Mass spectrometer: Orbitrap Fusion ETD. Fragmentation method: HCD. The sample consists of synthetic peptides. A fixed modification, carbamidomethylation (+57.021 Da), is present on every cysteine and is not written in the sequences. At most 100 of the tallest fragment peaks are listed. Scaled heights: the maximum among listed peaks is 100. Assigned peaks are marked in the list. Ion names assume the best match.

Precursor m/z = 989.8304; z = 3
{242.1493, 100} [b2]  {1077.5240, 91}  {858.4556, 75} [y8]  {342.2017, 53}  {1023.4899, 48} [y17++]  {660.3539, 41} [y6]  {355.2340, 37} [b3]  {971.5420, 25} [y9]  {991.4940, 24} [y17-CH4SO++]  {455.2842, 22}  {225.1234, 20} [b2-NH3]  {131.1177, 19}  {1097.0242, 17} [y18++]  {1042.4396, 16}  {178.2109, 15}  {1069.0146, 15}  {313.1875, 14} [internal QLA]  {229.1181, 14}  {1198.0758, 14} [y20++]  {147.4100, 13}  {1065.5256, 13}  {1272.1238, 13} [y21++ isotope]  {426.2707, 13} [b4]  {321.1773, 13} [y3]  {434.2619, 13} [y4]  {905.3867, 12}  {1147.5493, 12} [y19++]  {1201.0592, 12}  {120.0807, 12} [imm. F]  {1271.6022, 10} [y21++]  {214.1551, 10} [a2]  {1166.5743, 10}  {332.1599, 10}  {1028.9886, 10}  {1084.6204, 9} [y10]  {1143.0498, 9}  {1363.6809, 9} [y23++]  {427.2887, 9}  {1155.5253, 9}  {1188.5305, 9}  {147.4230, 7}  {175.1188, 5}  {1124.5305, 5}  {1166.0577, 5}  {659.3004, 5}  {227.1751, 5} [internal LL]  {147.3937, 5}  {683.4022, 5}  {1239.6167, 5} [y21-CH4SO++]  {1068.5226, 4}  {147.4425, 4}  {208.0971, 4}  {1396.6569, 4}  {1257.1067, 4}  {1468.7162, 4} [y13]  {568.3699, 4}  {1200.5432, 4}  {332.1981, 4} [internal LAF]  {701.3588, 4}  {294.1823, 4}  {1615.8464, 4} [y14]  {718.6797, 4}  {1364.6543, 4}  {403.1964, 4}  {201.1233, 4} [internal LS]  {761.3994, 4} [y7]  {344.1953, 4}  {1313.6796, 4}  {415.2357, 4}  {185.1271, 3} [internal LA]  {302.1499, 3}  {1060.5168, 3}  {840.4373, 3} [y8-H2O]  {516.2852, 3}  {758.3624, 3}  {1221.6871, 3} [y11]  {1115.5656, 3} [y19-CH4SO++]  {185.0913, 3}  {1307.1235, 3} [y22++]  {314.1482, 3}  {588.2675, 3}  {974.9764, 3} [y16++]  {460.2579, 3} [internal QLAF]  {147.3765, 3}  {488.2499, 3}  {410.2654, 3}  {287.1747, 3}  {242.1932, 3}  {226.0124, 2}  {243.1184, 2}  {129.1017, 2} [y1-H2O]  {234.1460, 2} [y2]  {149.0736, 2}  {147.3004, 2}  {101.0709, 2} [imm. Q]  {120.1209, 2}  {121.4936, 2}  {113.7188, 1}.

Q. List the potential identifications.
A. IQLAFTTFPWM[Oxidation]FSCHLLPTPELSSK
Confidence: firm

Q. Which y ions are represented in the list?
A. y2, y3, y4, y6, y7, y8, y9, y10, y11, y13, y14, y16, y17, y18, y19, y20, y21, y22 and y23.

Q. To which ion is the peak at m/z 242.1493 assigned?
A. What appears at m/z 242.1493 is b2, namely the first 2 residues (IQ), charge 1+.